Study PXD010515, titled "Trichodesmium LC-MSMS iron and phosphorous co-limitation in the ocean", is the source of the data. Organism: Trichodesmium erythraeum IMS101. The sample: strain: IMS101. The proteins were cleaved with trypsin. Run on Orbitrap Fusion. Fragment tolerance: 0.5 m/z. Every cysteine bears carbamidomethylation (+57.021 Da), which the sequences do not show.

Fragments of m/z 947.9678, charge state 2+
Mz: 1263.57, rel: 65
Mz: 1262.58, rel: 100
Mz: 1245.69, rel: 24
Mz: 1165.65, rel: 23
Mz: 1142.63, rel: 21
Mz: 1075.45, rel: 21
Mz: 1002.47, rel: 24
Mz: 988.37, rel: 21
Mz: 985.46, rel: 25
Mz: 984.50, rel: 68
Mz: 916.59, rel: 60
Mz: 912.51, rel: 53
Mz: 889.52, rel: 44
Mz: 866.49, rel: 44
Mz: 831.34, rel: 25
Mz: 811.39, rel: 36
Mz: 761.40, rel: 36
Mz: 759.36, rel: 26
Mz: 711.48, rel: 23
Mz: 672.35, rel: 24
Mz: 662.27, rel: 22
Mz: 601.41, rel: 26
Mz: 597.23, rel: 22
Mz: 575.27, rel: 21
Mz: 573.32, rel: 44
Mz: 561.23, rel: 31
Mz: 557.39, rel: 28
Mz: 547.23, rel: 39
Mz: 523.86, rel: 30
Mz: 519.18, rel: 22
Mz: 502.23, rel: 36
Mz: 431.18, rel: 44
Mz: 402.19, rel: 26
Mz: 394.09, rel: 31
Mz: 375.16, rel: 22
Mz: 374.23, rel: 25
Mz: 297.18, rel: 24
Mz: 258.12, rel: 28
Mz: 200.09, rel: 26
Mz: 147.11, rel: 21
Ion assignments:
147.11: y(1) +K
547.23: y(5)
662.27: y(6) +D
761.40: y(7) +V
889.52: y(8) +Q
1002.47: y(9) +I
502.23: y(9)++
1165.65: y(10) +Y
1262.58: y(11) +P
912.51: y(16)++
200.09: b(2) +AQ
1245.69: y(11)-NH3
1263.57: y(11) iso1
Rank 1: AQANTFPYIQVDNNTAK
Estimated probability: 0.99
Modified residues: none; Elemental formula: C83H127N23O28; Calculated mass: 1893.9221 Da; Error: -0.6 ppm; Backbone bonds with an ion: 10 of 16; Source protein: Iron-regulated ABC transporter membrane component SufB (Tery_4355, Q10WM7); Observed mass: 1893.921 Da